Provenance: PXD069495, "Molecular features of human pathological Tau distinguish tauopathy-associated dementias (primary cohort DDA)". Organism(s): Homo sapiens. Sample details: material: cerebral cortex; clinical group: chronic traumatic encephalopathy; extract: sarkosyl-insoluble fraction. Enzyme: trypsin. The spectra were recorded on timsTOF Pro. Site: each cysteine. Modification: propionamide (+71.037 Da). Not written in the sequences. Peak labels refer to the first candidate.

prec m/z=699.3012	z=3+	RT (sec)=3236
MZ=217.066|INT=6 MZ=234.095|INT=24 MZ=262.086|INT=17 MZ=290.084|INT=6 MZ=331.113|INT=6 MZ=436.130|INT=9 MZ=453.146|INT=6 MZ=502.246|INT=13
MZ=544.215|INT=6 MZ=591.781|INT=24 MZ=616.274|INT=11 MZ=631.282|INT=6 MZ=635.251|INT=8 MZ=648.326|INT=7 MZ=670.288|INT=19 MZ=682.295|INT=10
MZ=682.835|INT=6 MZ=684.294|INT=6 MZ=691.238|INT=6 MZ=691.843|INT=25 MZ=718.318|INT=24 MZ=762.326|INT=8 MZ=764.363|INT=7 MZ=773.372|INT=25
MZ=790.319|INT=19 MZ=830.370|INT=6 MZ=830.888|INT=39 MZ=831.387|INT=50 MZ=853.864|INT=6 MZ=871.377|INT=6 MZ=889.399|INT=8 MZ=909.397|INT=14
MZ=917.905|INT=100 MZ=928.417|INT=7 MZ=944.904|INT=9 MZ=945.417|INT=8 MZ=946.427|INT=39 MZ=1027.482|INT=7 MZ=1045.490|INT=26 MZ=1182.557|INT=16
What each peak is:
- a2, 234.10
- b2, 262.09
- b3, 436.13
- int CDY, 453.15
- y3, 502.25
- y9++, 591.78
- y4, 631.28
- y10++, 648.33
- y15+++, 670.29
- y11-H2O++, 682.84
- y11++, 691.84
- y5, 718.32
- y12-H2O++, 764.36
- y12++, 773.37
- y13++, 830.89
- y6, 831.39
- y14-NH3++, 909.40
- y14++, 917.91
- y7-H2O, 928.42
- y7, 946.43
- y8-H2O, 1027.48
- y8, 1045.49
- y9, 1182.56
Top hit: SCCDYSLHVDISEW[+31.9898]HK (0.85)
PTMs: dioxidation on W14
Calculated mass: 2094.8775 Da
Backbone bonds with an ion: 13 of 15
Neutral mass: 2094.882 Da